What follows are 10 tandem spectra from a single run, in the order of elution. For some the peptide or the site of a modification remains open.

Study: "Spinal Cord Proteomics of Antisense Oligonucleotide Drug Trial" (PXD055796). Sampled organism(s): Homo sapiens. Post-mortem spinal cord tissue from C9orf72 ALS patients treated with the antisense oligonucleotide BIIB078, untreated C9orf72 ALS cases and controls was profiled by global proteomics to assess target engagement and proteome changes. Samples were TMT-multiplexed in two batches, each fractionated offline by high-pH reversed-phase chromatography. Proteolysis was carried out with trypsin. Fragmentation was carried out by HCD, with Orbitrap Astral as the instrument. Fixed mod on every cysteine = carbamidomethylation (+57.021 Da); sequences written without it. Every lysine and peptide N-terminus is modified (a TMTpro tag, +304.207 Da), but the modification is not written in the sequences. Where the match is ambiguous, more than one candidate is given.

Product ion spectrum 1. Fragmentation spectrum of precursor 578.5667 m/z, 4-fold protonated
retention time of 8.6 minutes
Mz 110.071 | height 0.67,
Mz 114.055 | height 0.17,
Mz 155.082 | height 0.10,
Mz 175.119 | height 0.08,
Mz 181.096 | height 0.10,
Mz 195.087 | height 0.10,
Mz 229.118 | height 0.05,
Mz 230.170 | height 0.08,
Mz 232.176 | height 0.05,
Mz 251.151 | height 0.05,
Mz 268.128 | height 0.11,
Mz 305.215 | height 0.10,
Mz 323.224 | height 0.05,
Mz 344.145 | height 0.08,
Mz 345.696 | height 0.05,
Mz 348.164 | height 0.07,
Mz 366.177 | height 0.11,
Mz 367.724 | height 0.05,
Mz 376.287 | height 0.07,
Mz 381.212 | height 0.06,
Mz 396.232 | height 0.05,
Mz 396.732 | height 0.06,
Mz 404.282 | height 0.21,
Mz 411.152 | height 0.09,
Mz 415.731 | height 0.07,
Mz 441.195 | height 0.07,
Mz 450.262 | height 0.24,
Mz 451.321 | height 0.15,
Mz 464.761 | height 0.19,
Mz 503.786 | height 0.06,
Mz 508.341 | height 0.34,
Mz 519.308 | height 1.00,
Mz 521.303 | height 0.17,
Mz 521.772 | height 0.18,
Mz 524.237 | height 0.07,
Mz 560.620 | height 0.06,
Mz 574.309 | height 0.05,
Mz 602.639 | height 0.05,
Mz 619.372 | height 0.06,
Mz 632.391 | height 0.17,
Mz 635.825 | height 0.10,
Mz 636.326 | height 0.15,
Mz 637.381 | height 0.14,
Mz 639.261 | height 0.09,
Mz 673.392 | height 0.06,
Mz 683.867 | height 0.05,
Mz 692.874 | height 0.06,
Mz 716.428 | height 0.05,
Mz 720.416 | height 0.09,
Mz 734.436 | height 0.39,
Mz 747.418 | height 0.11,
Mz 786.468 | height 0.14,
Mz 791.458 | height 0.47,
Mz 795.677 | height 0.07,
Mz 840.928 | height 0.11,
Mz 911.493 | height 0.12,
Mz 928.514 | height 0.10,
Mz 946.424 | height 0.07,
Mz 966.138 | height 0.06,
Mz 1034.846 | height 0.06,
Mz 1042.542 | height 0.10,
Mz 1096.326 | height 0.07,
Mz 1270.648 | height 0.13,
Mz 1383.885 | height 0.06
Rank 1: VDIDT[Dehydrated]PDIDIHGPEGK
Posterior probability: 0.80
Lower-ranked matches: VDIDTPD[Dehydrated]IDIHGPEGK (0.10)
Interpreted peaks under the best match: y1 (451.321) | y2 (508.341) | y3 (637.381) | y4 (734.436) | y4²⁺ (367.724) | y5 (791.458) | y5²⁺ (396.232) | y6 (928.514) | y6²⁺ (464.761) | y7²⁺ (521.303) | y10²⁺ (692.874) | y13³⁺ (560.620) | b1 (404.282) | b2 (519.308) | b3 (632.391) | b4 (747.418) | b7 (1042.542) | b9 (1270.648) | y3-H2O (619.372) | y4-H2O (716.428) | y6-NH3 (911.493) | y10-H2O²⁺ (683.867) | a1 (376.287) | p-NH3⁴⁺ (574.309) | internal GP (155.082) | internal T[Dehydrated]P (181.096) | internal HG (195.087) | internal DI (229.118) | internal IH (251.151) | internal DID (344.145) | internal DIH (366.177) | internal DT[Dehydrated]PD (411.152) | internal PDID (441.195) | imm. H (110.071) | whole tag (305.215)

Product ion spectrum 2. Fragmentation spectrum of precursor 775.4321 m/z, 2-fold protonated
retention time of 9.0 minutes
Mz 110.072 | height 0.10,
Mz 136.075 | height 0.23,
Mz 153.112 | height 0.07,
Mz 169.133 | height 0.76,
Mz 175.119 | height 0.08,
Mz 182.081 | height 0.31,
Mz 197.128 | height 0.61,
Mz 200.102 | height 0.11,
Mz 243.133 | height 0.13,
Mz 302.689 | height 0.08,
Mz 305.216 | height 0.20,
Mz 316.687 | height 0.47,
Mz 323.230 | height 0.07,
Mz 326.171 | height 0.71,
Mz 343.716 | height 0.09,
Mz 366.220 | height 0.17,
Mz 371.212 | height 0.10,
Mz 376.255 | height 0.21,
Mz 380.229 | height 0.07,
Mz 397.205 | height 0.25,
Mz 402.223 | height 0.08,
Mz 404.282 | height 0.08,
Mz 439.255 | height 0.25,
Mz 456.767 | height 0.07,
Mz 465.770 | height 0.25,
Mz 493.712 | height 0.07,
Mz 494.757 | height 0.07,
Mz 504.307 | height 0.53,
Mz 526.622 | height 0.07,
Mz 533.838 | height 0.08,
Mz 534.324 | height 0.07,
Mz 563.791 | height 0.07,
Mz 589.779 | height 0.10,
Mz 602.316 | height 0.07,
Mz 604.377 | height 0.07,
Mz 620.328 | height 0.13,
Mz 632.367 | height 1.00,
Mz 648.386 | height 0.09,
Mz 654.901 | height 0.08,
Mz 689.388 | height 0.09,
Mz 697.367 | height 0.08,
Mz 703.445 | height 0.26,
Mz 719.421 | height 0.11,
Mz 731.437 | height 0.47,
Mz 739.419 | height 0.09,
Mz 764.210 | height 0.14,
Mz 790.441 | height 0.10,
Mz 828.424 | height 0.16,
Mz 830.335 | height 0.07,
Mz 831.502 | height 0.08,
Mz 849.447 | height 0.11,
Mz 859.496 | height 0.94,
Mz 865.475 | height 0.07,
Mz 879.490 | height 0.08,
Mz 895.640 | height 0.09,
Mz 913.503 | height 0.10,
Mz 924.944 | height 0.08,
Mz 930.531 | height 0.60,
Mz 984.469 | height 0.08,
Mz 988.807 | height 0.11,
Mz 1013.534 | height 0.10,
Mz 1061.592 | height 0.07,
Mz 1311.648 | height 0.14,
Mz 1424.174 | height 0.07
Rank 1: AQQVQAPVELY
Posterior probability: 0.99
Formula: C64[13C]7H113N15[15N]2O21
Error: +1.5 ppm
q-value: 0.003
Residues the ladder does not order: A1-Q2, P7-L10
Interpreted peaks: y1 (182.081) | y5 (620.328) | b2 (504.307) | b3 (632.367) | b4 (731.437) | b5 (859.496) | b6 (930.531) | y5-H2O (602.316) | b6-NH3 (913.503) | a3 (604.377) | a4 (703.445) | a5 (831.502) | internal PVE (326.171) | internal APVE (397.205) | internal PVEL (439.255) | imm. Y (136.075) | whole tag (305.216)

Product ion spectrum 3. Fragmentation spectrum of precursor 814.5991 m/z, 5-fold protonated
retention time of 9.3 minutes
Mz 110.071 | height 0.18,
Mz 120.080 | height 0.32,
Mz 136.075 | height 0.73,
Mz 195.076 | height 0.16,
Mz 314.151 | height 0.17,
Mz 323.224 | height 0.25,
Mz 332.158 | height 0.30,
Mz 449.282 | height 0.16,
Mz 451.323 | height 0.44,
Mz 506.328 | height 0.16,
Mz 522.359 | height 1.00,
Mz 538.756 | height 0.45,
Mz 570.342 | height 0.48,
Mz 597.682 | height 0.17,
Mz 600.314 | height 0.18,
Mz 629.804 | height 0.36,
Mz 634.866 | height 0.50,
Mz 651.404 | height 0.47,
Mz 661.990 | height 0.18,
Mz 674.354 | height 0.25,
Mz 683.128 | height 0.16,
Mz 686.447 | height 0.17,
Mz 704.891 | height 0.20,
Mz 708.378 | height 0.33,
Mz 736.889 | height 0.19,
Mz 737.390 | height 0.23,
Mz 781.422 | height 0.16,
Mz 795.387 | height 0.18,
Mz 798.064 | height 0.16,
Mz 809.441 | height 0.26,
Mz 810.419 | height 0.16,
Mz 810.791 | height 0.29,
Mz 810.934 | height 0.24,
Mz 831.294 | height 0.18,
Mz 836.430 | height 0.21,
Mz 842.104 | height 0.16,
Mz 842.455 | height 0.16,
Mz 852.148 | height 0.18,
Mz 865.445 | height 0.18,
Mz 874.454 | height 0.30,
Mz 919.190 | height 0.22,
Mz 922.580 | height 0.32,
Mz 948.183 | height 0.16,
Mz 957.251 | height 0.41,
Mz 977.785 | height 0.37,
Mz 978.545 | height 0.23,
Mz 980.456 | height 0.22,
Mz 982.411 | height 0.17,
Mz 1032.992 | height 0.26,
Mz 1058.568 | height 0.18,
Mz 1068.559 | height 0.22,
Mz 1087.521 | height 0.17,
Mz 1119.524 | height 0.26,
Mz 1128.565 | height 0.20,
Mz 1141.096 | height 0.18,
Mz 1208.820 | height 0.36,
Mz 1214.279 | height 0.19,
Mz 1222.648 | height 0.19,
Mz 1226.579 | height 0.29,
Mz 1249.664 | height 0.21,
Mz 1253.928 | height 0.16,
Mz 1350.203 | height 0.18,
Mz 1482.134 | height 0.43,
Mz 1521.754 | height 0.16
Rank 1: CKLEEM[Oxidation]GFQDSDGDSQPFSLQETYEAK at M+1
Posterior probability: 0.90
Formula: C157[13C]21H274N36[15N]6O61S2
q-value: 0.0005
Residues the ladder does not order: C1-K2, L3-E4, D10-D12, G13-Q16, P17-Y24
Interpreted peaks: y1 (451.323) | y2 (522.359) | y3 (651.404) | b2²⁺ (449.282) | b4²⁺ (570.342) | b5²⁺ (634.866) | b6²⁺ (708.378) | b7²⁺ (736.889) | b8²⁺ (810.419) | b9²⁺ (874.454) | b12²⁺ (1032.992) | b16²⁺ (1226.579) | b9-H2O²⁺ (865.445) | p-H2O⁵⁺ (810.791) | internal PFS-H2O (314.151) | internal PFS (332.158) | imm. F (120.080) | imm. Y (136.075) | b7²⁺ isotope (737.390)

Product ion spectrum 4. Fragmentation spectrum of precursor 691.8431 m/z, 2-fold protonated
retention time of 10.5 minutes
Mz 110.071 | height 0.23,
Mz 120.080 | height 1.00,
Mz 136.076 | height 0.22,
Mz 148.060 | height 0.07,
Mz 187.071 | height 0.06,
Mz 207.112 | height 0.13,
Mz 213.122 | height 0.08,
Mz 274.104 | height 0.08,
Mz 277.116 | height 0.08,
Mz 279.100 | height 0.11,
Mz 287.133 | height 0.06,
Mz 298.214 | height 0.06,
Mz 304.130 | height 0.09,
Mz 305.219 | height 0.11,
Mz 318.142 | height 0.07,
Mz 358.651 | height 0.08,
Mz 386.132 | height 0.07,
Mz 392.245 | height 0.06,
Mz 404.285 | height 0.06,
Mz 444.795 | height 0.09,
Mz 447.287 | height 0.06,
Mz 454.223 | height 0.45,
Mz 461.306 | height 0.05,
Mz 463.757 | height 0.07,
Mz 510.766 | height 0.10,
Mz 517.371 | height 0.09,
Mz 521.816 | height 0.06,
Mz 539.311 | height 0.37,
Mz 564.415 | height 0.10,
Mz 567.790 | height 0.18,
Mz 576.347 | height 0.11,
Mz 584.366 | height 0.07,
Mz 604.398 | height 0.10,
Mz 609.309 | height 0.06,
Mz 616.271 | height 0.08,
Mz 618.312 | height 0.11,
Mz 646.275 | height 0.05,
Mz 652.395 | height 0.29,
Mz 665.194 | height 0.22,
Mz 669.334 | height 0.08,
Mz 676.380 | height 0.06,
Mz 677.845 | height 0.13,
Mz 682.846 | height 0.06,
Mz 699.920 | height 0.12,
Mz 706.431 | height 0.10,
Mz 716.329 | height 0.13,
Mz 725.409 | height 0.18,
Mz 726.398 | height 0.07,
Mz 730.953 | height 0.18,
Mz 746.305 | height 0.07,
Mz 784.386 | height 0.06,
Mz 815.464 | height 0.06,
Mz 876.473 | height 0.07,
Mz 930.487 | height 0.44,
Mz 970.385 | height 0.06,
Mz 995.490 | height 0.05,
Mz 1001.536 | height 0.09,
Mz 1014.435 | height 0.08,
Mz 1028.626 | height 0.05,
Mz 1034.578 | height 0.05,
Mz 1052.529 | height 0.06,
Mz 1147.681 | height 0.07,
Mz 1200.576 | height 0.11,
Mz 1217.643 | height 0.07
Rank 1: YALYDASFE
Posterior probability: 0.99
Formula: C59[13C]7H92N10[15N]2O20
Error: -0.7 ppm
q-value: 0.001
Residues the ladder does not order: Y1-A2, S7-F8
Interpreted peaks: y1 (148.060) | b2 (539.311) | b3 (652.395) | b4 (815.464) | b5 (930.487) | b6 (1001.536) | y2-H2O (277.116) | p-H2O²⁺ (682.846) | internal DAS (274.104) | imm. F (120.080) | imm. Y (136.076)

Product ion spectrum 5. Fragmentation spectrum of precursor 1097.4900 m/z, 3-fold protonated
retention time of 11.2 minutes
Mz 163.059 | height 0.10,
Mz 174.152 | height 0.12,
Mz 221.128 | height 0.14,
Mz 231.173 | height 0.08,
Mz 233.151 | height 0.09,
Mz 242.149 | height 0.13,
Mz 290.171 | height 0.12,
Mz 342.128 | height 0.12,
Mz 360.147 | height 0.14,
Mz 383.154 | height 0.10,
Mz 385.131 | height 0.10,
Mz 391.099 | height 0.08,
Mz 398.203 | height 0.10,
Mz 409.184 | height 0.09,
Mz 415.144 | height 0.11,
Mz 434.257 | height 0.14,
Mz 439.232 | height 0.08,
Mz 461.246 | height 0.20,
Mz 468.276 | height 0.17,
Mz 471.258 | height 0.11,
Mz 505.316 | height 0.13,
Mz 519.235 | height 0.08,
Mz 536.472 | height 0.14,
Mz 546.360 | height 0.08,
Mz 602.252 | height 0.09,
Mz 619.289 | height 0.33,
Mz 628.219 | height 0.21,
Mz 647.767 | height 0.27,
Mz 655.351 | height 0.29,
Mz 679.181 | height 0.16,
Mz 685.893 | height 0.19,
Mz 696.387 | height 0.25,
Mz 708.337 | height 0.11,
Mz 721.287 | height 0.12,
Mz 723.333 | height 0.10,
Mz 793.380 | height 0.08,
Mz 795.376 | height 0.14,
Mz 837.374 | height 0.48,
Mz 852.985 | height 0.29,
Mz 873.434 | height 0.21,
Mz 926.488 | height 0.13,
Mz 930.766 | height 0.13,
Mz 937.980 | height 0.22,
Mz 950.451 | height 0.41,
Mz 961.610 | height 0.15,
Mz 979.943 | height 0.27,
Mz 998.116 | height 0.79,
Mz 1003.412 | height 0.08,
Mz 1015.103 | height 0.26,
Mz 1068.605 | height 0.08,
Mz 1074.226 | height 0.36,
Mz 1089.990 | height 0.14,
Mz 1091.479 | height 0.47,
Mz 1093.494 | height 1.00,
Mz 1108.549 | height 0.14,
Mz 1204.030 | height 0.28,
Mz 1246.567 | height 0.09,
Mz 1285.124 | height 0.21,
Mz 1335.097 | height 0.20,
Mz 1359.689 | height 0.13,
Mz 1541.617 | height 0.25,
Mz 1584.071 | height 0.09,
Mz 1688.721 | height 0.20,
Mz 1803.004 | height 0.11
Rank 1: ECENCDCLQGFQLTHSLGGGTGSGMGTL
Posterior probability: 0.55
Interpreted peaks: y2 (233.151) | y3 (290.171) | b1 (434.257) | b3 (723.333) | b4 (837.374) | b21²⁺ (1335.097) | b15-H2O²⁺ (1089.990) | p-H2O³⁺ (1091.479)

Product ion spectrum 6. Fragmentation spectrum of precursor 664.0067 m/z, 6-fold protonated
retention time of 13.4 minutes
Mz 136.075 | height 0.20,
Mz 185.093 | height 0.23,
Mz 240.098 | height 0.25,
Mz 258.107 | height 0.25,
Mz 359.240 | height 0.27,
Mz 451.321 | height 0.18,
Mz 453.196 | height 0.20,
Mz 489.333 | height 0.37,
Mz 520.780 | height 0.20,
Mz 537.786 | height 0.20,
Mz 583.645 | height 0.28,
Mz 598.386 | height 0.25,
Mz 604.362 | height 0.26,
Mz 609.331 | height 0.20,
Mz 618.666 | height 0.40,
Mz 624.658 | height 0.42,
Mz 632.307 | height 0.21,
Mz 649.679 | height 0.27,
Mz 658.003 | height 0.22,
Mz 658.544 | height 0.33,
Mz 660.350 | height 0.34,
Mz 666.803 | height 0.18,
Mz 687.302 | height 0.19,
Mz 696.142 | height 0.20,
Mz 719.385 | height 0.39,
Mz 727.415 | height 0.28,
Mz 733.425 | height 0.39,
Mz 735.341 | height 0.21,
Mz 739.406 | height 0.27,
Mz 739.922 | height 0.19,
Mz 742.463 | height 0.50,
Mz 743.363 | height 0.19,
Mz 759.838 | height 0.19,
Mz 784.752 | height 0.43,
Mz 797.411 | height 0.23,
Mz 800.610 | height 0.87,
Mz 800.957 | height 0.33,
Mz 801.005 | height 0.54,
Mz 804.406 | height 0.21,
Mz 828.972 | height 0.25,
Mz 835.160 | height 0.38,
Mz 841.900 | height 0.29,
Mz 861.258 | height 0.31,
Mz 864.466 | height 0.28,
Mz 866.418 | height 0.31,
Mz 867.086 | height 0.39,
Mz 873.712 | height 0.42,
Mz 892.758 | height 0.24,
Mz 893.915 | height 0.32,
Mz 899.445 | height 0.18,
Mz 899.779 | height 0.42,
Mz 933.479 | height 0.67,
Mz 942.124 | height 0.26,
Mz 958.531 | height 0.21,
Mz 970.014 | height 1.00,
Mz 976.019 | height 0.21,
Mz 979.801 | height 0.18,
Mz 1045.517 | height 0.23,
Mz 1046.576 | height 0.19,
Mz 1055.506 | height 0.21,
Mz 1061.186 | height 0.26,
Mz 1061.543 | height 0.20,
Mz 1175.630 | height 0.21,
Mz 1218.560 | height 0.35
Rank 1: LADDVDLEQVANETHGHVGADLAALCSEAALQAIR at M+2
Posterior probability: 0.90
Formula: C162[13C]7H275N47[15N]2O59S
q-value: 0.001
Residues the ladder does not order: L1-A2, V5-D6, Q9-N12, E13-C26, S27-E28, A29-Q32, A33-R35
Interpreted peaks: y3 (359.240) | y7 (742.463) | y9 (958.531) | y23³⁺ (797.411) | b2 (489.333) | b3 (604.362) | b4 (719.385) | b6 (933.479) | b7 (1046.576) | b8 (1175.630)

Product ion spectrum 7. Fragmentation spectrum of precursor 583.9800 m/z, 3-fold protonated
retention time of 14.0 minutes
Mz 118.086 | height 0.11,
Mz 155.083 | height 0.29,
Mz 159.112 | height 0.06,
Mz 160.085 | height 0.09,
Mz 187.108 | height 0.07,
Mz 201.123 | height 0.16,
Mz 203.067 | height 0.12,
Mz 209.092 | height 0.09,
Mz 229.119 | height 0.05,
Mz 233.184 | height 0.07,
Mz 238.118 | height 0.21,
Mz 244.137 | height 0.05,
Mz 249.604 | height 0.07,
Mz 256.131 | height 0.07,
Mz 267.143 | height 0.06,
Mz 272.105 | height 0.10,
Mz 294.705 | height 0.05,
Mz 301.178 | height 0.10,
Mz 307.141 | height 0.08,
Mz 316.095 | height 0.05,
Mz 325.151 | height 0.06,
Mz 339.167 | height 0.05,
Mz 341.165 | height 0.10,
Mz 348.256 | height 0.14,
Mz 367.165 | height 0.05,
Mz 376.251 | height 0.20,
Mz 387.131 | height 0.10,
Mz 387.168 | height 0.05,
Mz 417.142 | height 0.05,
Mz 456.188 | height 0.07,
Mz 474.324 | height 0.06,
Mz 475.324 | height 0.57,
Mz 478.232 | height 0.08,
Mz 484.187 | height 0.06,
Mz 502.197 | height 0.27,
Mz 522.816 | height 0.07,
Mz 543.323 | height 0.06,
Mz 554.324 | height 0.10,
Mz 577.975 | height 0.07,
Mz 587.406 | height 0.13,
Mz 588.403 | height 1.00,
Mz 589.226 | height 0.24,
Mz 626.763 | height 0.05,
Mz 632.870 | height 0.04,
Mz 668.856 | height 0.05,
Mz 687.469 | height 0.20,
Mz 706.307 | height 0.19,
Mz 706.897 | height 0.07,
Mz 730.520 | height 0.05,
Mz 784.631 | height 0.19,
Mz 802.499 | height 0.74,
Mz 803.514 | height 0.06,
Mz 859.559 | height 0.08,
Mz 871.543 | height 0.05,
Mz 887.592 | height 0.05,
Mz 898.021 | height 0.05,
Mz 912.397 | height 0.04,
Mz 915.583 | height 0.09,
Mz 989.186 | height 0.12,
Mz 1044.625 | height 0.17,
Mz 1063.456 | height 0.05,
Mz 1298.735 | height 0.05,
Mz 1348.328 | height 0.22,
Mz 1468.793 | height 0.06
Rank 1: AVLVDLEPGTMDSV
Posterior probability: 0.99
Formula: C70[13C]7H129N15[15N]2O26S
Error: -0.5 ppm
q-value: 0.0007
Residues the ladder does not order: P8-S13
Interpreted peaks: y1 (118.086) | y7 (706.307) | y10 (1063.456) | b1 (376.251) | b2 (475.324) | b3 (588.403) | b4 (687.469) | b5 (802.499) | b6 (915.583) | b7 (1044.625) | y2-H2O (187.108) | a1 (348.256) | a6 (887.592) | p-H2O³⁺ (577.975) | internal PG (155.083) | internal DL-CO (201.123) | internal DS (203.067) | internal DL (229.119) | internal PGT-H2O (238.118) | internal PGT (256.131) | internal PGTM (387.168) | internal PGTMD (502.197) | internal PGTMDS (589.226)

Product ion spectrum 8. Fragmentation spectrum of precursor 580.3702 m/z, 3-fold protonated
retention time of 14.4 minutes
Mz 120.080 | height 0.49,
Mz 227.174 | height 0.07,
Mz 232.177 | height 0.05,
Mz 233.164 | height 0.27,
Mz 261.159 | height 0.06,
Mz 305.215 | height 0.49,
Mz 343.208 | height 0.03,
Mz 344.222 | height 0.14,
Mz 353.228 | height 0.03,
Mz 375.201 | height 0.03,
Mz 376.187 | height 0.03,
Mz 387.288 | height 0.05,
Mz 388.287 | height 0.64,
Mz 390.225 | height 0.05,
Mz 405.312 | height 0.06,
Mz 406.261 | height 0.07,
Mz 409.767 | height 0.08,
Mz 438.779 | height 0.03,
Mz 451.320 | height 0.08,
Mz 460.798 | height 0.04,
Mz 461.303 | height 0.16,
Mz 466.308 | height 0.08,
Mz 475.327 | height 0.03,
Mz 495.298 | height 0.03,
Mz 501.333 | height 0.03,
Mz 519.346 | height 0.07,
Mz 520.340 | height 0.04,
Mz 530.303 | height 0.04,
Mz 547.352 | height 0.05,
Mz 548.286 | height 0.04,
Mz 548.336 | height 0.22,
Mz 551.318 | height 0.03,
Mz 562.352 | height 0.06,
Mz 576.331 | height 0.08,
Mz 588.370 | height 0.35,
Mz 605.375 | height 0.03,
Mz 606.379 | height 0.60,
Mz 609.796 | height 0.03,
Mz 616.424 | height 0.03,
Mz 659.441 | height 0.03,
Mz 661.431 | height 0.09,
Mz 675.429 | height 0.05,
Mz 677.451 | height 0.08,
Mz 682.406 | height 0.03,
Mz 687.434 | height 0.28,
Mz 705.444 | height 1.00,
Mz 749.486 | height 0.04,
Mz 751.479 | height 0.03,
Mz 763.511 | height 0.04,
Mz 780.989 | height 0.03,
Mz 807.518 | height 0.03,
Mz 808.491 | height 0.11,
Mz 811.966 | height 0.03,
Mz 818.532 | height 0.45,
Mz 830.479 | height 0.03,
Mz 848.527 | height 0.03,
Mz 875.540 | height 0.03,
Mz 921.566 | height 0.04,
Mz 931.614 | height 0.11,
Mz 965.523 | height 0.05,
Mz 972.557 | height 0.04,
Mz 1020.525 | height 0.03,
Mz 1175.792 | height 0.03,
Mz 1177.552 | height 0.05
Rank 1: TISVILFLN[Ammonia-loss]K
Posterior probability: 0.75
Interpreted peaks: y1 (451.320) | y2 (548.336) | y4 (808.491) | y5 (921.566) | b1 (406.261) | b2 (519.346) | b3 (606.379) | b4 (705.444) | b5 (818.532) | b6 (931.614) | b2-H2O (501.333) | b3-H2O (588.370) | b4-H2O (687.434) | a4 (677.451) | internal IL (227.174) | internal LF-CO (233.164) | internal LF (261.159) | imm. F (120.080) | whole tag (305.215)

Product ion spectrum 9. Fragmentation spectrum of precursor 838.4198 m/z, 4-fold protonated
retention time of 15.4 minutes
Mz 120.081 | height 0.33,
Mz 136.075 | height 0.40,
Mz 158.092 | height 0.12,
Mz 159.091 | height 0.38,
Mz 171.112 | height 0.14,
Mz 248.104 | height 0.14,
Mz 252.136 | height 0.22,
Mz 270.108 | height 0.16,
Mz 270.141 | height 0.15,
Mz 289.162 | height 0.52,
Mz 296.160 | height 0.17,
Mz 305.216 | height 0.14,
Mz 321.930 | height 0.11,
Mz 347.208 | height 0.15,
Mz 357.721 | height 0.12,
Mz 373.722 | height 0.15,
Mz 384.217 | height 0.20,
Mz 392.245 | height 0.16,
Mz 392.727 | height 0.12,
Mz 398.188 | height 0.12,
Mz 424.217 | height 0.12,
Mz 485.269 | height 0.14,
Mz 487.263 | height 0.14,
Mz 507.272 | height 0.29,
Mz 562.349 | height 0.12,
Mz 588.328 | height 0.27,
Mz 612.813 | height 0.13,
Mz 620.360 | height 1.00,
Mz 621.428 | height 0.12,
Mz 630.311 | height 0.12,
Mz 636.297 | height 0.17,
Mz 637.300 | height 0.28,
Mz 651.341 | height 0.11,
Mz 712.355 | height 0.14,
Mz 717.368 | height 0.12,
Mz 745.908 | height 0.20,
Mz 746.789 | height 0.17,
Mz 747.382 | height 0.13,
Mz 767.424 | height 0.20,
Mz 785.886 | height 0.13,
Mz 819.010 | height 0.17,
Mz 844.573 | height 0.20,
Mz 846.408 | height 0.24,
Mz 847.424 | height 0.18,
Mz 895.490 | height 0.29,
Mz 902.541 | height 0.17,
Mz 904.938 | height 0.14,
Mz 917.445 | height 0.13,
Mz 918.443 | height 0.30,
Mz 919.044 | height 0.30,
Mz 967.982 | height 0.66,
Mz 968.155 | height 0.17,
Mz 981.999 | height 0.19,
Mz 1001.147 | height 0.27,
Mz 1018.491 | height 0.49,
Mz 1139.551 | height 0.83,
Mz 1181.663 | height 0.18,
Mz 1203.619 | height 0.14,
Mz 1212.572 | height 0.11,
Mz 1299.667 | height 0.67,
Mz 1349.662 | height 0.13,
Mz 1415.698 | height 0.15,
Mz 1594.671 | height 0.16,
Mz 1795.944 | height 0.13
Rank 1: SDLFQEDLYPPTAGPDPALTAEEWLGGR at M+1
Posterior probability: 0.99
Formula: C145[13C]7H226N34[15N]2O49
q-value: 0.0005
Residues the ladder does not order: E6-D7, L8-Y9, P10-D16, P17-L19, W24-L25, G26-R28
Interpreted peaks: y3 (289.162) | y5 (588.328) | y6 (717.368) | y7 (846.408) | y8 (917.445) | y9 (1018.491) | y12 (1299.667) | y19²⁺ (967.982) | b1 (392.245) | b2 (507.272) | b3 (620.360) | b4 (767.424) | b5 (895.490) | b7 (1139.551) | b9 (1415.698) | y1-NH3 (158.092) | internal LG (171.112) | internal GPD (270.108) | internal PPT (296.160) | internal PPTAG (424.217) | imm. F (120.081) | imm. Y (136.075) | imm. W (159.091) | whole tag (305.216) | y8 isotope (918.443)

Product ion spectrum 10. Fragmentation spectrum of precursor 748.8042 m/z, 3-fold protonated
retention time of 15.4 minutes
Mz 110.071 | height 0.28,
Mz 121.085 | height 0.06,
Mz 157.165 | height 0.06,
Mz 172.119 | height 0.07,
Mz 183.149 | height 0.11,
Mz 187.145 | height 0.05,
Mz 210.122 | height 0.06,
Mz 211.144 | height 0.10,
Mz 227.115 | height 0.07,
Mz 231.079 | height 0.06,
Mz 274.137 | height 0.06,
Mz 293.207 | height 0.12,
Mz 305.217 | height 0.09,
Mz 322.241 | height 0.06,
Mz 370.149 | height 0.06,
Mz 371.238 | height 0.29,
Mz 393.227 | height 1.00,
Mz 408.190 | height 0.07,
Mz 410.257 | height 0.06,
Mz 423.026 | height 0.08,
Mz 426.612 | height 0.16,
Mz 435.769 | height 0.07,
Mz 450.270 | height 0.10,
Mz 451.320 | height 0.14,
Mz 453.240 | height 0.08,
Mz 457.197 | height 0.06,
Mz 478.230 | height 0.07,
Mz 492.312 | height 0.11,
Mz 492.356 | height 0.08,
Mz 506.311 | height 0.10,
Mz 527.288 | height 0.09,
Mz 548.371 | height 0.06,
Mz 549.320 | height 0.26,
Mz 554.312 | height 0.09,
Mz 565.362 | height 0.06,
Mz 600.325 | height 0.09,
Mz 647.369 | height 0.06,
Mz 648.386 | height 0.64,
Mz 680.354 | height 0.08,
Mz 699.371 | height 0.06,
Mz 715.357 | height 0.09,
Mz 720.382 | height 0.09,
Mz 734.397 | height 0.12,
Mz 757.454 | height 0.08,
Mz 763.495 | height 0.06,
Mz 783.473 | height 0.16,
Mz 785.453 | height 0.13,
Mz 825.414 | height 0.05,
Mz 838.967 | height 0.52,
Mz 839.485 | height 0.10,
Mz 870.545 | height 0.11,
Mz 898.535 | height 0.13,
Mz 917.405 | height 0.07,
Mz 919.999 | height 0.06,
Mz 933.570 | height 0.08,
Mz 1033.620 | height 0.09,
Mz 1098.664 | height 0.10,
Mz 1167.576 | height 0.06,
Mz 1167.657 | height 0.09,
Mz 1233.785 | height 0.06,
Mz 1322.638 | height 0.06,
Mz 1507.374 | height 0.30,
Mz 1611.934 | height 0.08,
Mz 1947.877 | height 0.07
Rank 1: TIEHLLPLFLAQLK
Posterior probability: 0.70
Interpreted peaks: y1 (451.320) | y4 (763.495) | y8 (1233.785) | b3 (648.386) | b4 (785.453) | b4²⁺ (393.227) | b5 (898.535) | b6²⁺ (506.311) | a4 (757.454) | imm. H (110.071)